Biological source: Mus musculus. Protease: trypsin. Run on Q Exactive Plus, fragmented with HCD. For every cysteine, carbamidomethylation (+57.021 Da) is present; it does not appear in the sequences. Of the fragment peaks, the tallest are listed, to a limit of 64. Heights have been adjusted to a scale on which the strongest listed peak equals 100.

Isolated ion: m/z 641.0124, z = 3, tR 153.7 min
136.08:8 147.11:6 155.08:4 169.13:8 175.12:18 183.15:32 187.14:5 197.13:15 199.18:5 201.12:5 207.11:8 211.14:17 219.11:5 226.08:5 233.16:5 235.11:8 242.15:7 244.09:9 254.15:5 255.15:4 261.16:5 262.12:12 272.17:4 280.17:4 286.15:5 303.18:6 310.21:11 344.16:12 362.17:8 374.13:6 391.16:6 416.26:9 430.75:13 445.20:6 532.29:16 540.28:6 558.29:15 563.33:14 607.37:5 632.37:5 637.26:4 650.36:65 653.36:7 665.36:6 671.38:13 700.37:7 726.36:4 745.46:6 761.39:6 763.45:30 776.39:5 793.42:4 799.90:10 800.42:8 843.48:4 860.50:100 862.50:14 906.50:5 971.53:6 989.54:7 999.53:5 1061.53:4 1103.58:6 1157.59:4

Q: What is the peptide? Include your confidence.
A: ITM[+15.9949]PVIFNEPLSFLQR
ID confidence: 99%

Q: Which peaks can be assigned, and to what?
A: y1 175.12; y2 303.18; y3 416.26; y4 563.33; y5 650.36; y6 763.45; y7 860.50; y7^2 430.75; y8 989.54; y9 1103.58; b3 362.17; b5 558.29; b6 671.38; b9 1061.53; y2-NH3 286.15; y7-NH3 843.48; y8-H2O 971.53; b2-H2O 197.13; b3-H2O 344.16; b5-H2O 540.28; a2 187.14; internal-PL-CO 183.15; internal-LS 201.12; internal-SF-CO 207.11; internal-PL 211.14; internal-NE-H2O 226.08; internal-IF-CO 233.16; internal-SF 235.11; internal-LQ 242.15; internal-NE 244.09; internal-IF 261.16; internal-FN 262.12; internal-PVI 310.21; internal-FNE 391.16; internal-PVIFNE 700.37